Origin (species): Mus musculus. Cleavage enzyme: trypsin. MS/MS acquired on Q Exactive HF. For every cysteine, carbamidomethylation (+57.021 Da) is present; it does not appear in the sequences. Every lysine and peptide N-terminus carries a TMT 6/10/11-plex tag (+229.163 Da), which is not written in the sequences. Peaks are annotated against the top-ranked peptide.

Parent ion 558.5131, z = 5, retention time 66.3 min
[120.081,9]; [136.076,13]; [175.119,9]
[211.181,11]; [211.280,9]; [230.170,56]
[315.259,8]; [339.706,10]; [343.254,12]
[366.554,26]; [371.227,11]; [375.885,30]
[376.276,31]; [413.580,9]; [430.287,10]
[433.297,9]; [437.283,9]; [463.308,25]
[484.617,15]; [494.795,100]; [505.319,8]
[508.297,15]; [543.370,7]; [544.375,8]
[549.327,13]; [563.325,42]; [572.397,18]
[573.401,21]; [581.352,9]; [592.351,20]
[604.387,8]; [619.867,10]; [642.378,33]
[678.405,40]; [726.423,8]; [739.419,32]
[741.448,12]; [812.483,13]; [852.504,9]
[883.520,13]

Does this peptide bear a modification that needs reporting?
The answer is no.

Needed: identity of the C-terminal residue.
It is lysine (K).

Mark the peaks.
y1 +K 376.276
y2 +S 463.308
y3 +E 592.351
y4 +F 739.419
y5 +L 852.504
b4(2+) 437.283
b5(2+) +D 494.795
b6(2+) +H 563.325
b6(3+) 375.885
b7(2+) +L 619.867
b7(3+) 413.580
b9(2+) +VN 726.423
b9(3+) 484.617
b10(3+) +A 508.297
imm(F) 120.081
imm(Y) 136.076
intact tag 230.170

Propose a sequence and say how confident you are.
1) TANKDHLVNAYNHLFESK (near certain)

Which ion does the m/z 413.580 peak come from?
For m/z 413.580, the assignment is b7(3+): the first 7 residues (TANKDHL), charge 3+.